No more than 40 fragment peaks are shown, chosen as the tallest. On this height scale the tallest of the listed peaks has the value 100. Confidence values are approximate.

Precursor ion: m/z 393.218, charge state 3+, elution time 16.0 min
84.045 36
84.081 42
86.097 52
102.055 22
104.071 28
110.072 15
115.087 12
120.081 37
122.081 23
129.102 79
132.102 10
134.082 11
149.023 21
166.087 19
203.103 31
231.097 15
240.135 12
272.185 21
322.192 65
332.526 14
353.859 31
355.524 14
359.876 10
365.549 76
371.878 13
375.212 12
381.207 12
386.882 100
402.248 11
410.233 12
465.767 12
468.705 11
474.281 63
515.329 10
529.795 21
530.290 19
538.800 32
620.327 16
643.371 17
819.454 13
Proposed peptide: TEKLTMWRL
Assignment confidence: 98%
Other candidates: none found
Modified residues: none
Intensity explained: 35%
Source protein: Methionine synthase (MTR, Q99707)
Location: 1184-1192
Organism: Homo sapiens
Order not fixed by the main ion series: L4-M6, W7-R8
Fragment assignments:
84.045 36 immonium E-H2O
84.081 42 immonium K-NH3
86.097 52 immonium L/I
102.055 22 immonium E
104.071 28 n/a
110.072 15 n/a
115.087 12 n/a
120.081 37 n/a
122.081 23 n/a
129.102 79 n/a
132.102 10 y1
134.082 11 n/a
149.023 21 n/a
166.087 19 n/a
203.103 31 a2
231.097 15 b2
240.135 12 n/a
272.185 21 n/a
322.192 65 n/a
332.526 14 n/a
353.859 31 n/a
355.524 14 n/a
359.876 10 n/a
365.549 76 n/a
371.878 13 n/a
375.212 12 n/a
381.207 12 n/a
386.882 100 n/a
402.248 11 n/a
410.233 12 y6²⁺
465.767 12 y7-NH3²⁺
468.705 11 n/a
474.281 63 y3
515.329 10 n/a
529.795 21 y8-H2O²⁺
530.290 19 y8-NH3²⁺
538.800 32 y8²⁺
620.327 16 n/a
643.371 17 n/a
819.454 13 y6

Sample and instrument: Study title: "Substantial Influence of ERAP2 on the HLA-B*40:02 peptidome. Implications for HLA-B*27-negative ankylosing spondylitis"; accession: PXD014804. The sample was obtained from Homo sapiens. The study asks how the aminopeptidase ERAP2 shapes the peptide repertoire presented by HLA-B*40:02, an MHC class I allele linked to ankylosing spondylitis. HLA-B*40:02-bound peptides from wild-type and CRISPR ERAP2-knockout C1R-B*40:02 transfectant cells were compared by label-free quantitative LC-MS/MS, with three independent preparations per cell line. No protease was added before measurement. The mass spectrometer used was Q Exactive, with HCD as the fragmentation method.